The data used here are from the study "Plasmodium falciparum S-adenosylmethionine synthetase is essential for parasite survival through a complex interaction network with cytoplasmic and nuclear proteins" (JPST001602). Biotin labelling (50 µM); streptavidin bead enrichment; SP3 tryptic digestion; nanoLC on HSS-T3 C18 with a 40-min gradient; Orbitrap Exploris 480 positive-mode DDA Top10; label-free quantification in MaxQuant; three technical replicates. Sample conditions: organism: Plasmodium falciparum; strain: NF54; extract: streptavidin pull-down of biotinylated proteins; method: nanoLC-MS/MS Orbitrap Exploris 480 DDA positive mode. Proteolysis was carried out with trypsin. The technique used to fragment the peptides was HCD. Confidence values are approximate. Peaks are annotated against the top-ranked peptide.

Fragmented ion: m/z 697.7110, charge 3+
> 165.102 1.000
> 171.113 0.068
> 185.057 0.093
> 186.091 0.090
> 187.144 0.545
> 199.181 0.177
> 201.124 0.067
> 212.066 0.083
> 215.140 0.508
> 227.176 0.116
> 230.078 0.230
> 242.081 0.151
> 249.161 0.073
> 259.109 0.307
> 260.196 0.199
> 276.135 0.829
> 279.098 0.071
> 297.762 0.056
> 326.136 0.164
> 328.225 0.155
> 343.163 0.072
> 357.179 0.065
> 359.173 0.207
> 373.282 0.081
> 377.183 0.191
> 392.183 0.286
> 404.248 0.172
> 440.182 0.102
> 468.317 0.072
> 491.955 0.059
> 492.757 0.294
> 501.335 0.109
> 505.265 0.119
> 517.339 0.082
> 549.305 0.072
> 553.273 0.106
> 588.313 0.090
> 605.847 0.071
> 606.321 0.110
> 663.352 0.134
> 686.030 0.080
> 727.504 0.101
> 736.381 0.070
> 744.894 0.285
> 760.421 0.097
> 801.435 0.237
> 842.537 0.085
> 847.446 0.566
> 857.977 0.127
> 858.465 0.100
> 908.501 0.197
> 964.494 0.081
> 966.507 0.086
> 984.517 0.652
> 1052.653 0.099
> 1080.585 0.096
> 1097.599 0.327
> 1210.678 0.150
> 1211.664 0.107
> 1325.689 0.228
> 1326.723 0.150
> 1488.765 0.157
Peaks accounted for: int. LG at 171.113 | int. TL-CO at 187.144 | int. LL-CO at 199.181 | int. SI at 201.124 | int. TL at 215.140 | int. LL at 227.176 | b2-NH3 at 259.109 | y2 at 260.196 | b2 at 276.135 | int. YD at 279.098 | int. TLL at 328.225 | int. NEL at 357.179 | b3-H2O at 359.173 | b3 at 377.183 | int. LYD at 392.183 | y4 at 404.248 | y9²⁺ at 492.757 | int. LLYD at 505.265 | y5 at 517.339 | y10²⁺ at 549.305 | y11²⁺ at 605.847 | y12²⁺ at 663.352 | y13-NH3²⁺ at 736.381 | y13²⁺ at 744.894 | y7 at 760.421 | y14²⁺ at 801.435 | y8 at 847.446 | y15²⁺ at 857.977 | y16²⁺ at 908.501 | b17-NH3²⁺ at 964.494 | y9-H2O at 966.507 | y9 at 984.517 | y10-NH3 at 1080.585 | y10 at 1097.599 | y11 at 1210.678 | y12 at 1325.689 | y13 at 1488.765
Proposed peptides:
1) FQTLLYDIIHSNELGSIK | almost certain
Modified residues: none
Elemental formula: C96H151N23O29